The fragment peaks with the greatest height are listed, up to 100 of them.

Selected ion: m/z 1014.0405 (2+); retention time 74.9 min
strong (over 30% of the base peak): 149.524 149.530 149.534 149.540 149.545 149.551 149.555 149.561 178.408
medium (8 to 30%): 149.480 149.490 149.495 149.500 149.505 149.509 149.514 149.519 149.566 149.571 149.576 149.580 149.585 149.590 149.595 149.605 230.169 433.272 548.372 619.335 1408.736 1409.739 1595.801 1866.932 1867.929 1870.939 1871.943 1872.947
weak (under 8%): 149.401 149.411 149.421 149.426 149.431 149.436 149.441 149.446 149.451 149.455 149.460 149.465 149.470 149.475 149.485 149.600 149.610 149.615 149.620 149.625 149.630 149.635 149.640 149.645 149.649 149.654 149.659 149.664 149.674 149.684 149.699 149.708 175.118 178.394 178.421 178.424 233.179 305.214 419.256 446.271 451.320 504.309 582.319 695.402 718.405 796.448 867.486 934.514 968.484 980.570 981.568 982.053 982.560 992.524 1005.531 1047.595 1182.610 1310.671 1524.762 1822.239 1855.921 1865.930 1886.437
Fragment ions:
| m/z | ion |
|---|---|
| 175.118 | y1 |
| 446.271 | y4 |
| 1408.736 | y13 |
| 433.272 | b1 |
| 504.309 | b2 |
| 619.335 | b3 |
| 718.405 | b4 |
| 1005.531 | precursor-17^2 |
| 305.214 | intact tag |
Ranked matches:
#1 (+304.21)-QADVQTLSSAFEAVTR	90%
Calculated monoisotopic mass: 2026.0656 Da
Mass error: +0.4 ppm
Share of listed intensity explained: 5%
Cleavages seen: 6 of 15
Protein match: Membrane-associated phosphatidylinositol transfer protein 1 (PITPNM1, O00562)
Order not shown by the fragments: Q5-E12, A13-T15

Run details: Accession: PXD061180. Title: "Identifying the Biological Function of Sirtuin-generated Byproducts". Origin (species): Homo sapiens. Conditions of this sample: strain: HCT116; material: cell lysate; extract: soluble fraction after 48-58 °C heat gradient; multiplexed treatments: water control, O-acetyl-ADP-ribose, ADP-ribose, nicotinamide, NAD, AMP (1 mM each). Proteolysis: trypsin. Acquisition: HCD on Orbitrap Fusion Lumos.